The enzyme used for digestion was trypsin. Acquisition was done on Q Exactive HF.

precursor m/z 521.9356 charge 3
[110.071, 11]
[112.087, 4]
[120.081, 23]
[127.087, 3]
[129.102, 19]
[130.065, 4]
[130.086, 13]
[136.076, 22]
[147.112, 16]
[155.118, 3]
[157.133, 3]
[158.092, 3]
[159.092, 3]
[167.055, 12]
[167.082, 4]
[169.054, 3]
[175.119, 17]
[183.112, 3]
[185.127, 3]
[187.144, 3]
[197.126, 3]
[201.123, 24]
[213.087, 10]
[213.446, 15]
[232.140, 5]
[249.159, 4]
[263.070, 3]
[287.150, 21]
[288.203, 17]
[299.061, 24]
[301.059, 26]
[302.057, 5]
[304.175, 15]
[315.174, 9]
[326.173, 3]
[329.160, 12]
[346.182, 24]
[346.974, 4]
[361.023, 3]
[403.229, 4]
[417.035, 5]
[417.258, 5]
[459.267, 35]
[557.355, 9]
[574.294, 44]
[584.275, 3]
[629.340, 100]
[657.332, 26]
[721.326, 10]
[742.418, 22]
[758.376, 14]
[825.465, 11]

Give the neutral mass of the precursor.
1562.785 Da, which is the difference m/z − 1.00728 multiplied by 3.

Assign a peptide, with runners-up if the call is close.
FRIPDITM[Oxidation]DINGR, 99%

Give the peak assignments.
- 112.087: R-NH3 immonium
- 120.081: F immonium
- 158.092: y1-NH3
- 175.119: y1
- 213.087: internal-PD
- 232.140: y2
- 263.070: internal-M[Oxidation]D
- 287.150: b2-NH3
- 304.175: b2
- 315.174: b5^2+
- 326.173: internal-IPD
- 329.160: y3-NH3
- 346.182: y3
- 417.258: b3
- 459.267: y4
- 574.294: y5
- 629.340: b5
- 657.332: y6-CH4SO
- 721.326: y6
- 742.418: b6
- 758.376: y7-CH4SO
- 825.465: b7-H2O

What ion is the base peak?
What appears at m/z 629.340 is b5, namely the first 5 residues (FRIPD), charge 1+.

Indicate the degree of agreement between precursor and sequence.
That is an error of -1.6 ppm, since the calculated m/z is 521.9364.